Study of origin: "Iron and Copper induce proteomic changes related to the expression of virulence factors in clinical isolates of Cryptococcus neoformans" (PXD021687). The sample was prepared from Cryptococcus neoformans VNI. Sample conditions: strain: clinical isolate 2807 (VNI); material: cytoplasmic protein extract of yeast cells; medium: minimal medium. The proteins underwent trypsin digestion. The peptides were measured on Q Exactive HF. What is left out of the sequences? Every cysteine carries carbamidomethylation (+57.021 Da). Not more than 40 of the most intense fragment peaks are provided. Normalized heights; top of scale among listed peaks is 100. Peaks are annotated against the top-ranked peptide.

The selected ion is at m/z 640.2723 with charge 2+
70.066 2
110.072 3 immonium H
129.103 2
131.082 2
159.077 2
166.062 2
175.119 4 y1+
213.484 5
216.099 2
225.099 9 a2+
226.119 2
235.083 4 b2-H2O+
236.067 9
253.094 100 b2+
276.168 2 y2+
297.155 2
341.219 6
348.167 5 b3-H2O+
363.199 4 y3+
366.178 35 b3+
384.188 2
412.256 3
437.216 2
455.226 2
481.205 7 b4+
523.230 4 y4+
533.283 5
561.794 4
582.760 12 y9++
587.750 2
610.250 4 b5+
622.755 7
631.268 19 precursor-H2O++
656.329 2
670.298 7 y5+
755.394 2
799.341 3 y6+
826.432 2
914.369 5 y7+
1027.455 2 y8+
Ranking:
* DHLDEFCSTR (99%)
Modifications: only the fixed ones | Calculated monoisotopic mass: 1278.5299 Da | Mass error: +0.1 ppm | Bonds covered: 9 of 9 | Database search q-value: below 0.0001 | Protein: UTP--glucose-1-phosphate uridylyltransferase (CNAG_02748, J9VMZ2) | Measured neutral mass: 1278.530 Da